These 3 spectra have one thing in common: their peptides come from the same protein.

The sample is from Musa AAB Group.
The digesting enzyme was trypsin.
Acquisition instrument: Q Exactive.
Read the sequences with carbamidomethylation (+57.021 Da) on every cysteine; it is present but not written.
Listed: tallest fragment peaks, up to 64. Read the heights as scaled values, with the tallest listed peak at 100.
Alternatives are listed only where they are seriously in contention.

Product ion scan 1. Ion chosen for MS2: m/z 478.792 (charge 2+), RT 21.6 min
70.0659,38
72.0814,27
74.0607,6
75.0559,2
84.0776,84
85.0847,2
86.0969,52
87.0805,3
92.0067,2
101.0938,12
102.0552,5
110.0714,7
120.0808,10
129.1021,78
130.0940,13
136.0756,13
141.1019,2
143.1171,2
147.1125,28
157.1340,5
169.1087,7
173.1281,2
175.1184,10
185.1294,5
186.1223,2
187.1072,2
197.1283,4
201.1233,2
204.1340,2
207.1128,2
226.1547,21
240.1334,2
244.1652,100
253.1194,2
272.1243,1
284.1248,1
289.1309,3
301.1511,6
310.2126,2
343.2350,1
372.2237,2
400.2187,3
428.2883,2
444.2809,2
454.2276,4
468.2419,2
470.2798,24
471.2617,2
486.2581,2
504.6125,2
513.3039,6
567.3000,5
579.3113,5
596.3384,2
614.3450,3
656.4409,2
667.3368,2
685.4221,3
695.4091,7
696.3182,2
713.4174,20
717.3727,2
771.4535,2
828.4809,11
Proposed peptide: KGDVITVPK
P(correct): 0.99
Annotated peaks: y1 at 147.1125, y2 at 244.1652, y3 at 343.2350, y4 at 444.2809, y6 at 656.4409, y7 at 771.4535, y8 at 828.4809, b2 at 186.1223, b3 at 301.1511, b4 at 400.2187, b5 at 513.3039, b6 at 614.3450, b7 at 713.4174, y1-H2O at 129.1021, y2-H2O at 226.1547, b3-NH3 at 284.1248, b6-H2O at 596.3384, b7-H2O at 695.4091, a4 at 372.2237, a7 at 685.4221, prec-NH3++ at 470.2798, TV-CO internal at 173.1281, VP internal at 197.1283, TV internal at 201.1233, GDV internal at 272.1243, Imm-P at 70.0659, Imm-V at 72.0814, Imm-T at 74.0607, Imm-L/I at 86.0969

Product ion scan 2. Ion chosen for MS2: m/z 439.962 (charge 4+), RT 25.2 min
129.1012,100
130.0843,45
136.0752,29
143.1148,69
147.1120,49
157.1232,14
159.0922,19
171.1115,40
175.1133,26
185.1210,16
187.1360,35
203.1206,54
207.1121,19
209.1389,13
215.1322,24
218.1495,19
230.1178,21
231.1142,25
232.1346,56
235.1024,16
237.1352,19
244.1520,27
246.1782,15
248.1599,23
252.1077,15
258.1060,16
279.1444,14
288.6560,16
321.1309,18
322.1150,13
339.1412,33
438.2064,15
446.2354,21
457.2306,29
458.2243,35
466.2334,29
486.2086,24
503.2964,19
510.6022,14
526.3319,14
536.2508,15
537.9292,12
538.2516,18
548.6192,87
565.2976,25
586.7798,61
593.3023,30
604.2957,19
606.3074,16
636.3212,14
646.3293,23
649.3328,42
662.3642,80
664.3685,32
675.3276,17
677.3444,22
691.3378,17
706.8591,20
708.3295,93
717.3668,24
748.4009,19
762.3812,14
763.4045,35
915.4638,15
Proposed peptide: FSNHVPCGGHVVSMTK
P(correct): 0.99
Annotated peaks: y1 at 147.1120, y2 at 248.1599, y4 at 466.2334, y5 at 565.2976, y6 at 664.3685, y9 at 915.4638, y10++ at 538.2516, y11++ at 586.7798, y12++ at 636.3212, b4 at 486.2086, y1-H2O at 129.1012, y1-NH3 at 130.0843, a2 at 207.1121

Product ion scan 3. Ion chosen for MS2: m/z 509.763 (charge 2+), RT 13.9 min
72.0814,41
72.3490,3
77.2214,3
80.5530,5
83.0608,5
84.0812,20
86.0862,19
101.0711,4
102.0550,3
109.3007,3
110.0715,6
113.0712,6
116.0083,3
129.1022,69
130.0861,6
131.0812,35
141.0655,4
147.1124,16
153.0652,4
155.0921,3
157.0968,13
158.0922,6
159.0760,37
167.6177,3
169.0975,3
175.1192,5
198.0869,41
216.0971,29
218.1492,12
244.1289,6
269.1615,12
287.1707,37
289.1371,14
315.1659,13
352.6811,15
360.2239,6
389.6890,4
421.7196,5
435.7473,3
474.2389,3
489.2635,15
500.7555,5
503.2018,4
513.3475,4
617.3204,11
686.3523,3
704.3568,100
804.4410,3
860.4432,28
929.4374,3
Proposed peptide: ASGVSQEAAAK
P(correct): 0.99
Annotated peaks: y1 at 147.1124, y2 at 218.1492, y4 at 360.2239, y5 at 489.2635, y6 at 617.3204, y7 at 704.3568, y7++ at 352.6811, y9 at 860.4432, y10++ at 474.2389, b2 at 159.0760, b3 at 216.0971, b4 at 315.1659, y1-H2O at 129.1022, y1-NH3 at 130.0861, y7-H2O at 686.3523, y9-H2O++ at 421.7196, b2-H2O at 141.0655, b3-H2O at 198.0869, a2 at 131.0812, a4 at 287.1707, prec-H2O++ at 500.7555, GV internal at 157.0968, SGV internal at 244.1289, Imm-V at 72.0814, Imm-K-NH3 at 84.0812, Imm-Q at 101.0711, Imm-E at 102.0550

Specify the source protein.
(wild Malaysian banana) hypothetical protein (GSMUA_190460.1, A0A804IH70, Musa acuminata).

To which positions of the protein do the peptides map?
KGDVITVPK (75-83), ASGVSQEAAAK (137-147), FSNHVPCGGHVVSMTK (185-200).

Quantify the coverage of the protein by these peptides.
36 of its 343 residues (10%).